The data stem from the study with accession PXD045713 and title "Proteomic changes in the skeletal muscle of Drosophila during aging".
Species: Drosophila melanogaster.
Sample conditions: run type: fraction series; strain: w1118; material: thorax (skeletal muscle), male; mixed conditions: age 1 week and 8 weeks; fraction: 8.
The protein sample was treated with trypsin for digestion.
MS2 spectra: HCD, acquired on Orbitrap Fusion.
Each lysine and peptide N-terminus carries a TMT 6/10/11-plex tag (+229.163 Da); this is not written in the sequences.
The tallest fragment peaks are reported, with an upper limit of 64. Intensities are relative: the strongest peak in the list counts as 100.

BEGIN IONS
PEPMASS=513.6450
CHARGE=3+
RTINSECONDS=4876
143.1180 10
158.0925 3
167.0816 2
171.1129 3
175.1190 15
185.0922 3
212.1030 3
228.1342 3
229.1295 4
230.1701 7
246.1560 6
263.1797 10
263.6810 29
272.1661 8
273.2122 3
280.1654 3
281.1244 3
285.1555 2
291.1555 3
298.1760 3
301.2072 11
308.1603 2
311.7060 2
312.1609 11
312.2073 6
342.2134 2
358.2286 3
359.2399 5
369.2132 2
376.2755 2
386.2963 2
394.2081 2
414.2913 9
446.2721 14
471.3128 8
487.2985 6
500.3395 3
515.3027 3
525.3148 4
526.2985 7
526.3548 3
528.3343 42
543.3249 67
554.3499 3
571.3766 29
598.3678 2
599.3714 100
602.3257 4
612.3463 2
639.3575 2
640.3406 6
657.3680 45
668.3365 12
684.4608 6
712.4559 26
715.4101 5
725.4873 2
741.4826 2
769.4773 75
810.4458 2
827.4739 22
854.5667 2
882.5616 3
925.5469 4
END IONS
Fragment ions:
ion	m/z
y_1+	175.1190
y_2+	246.1560
y_3+	359.2399
y_4+	446.2721
y_5+	543.3249
y_5++	272.1661
y_6+	657.3680
y_8+	827.4739
b_1+	301.2072
b_2+	414.2913
b_3+	471.3128
b_4+	528.3343
b_5+	599.3714
b_6+	712.4559
b_7+	769.4773
b_8+	882.5616
y_1-NH3+	158.0925
y_2-NH3+	229.1295
y_3-NH3+	342.2134
y_5-H2O+	525.3148
y_5-NH3+	526.2985
y_6-H2O+	639.3575
y_6-NH3+	640.3406
y_8-NH3+	810.4458
a_1+	273.2122
a_2+	386.2963
a_4+	500.3395
a_5+	571.3766
a_6+	684.4608
a_7+	741.4826
a_8+	854.5667
internal-LG-CO	143.1180
internal-PS-H2O	167.0816
internal-LG	171.1129
internal-PS	185.0922
internal-NP	212.1030
internal-IN	228.1342
internal-PSL-H2O	280.1654
internal-GIN	285.1555
internal-PSL	298.1760
internal-PSLA	369.2132
cleaved tag	230.1701
Matches:
- ALGGALGINPSLAR 99%
Modifications: only the fixed ones | Explained intensity: 83% | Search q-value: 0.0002 | Measured neutral mass: 1537.913 Da